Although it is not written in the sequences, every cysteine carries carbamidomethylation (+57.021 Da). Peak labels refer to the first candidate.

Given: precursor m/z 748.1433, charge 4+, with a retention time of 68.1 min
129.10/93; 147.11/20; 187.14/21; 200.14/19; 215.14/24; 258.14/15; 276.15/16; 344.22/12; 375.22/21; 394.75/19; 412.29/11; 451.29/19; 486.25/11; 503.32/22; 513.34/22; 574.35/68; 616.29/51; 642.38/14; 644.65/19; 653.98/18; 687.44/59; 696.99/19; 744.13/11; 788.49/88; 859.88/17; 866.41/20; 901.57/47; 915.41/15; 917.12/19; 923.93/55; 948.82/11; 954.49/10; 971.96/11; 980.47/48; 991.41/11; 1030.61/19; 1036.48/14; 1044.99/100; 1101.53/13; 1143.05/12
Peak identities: y1-H2O 129.10, y1 147.11, LT-CO internal 187.14, AK internal 200.14, LT internal 215.14, y2-H2O 258.14, y2 276.15, y6++ 344.22, y3 375.22, y7++ 394.75, LAKV internal 412.29, y8++ 451.29, b4 486.25, y4 503.32, y5 574.35, b15+++ 616.29, b16+++ 653.98, y6 687.44, b17+++ 696.99, y7 788.49, b14++ 866.41, y8 901.57, b15-NH3++ 915.41, b15++ 923.93, y24+++ 954.49, b16-NH3++ 971.96, b16++ 980.47, b8 991.41, y9 1030.61, b17-NH3++ 1036.48, b17++ 1044.99, b18++ 1101.53, b19-H2O++ 1143.05
Interpretation: KLEDECSELKRDIDDLELTLAKVEK [99%]
PTMs: only the fixed ones | Calculated monoisotopic mass: 2988.5325 Da | Backbone bonds with an ion: 14 of 24 | Source protein: Myosin-7 (MYH7, P12883) | Organism: Homo sapiens | Precursor neutral mass: 2988.544 Da

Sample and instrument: The origin of the sample is Homo sapiens. Recorded for this sample: clinical group: histologically normal; time: fetal; material: heart; extract: basic reversed-phase peptide fractionation; method: basic reversed-phase fractionation, LTQ Orbitrap Elite; fraction: 25. The digest was prepared with trypsin. The spectra were recorded with HCD fragmentation.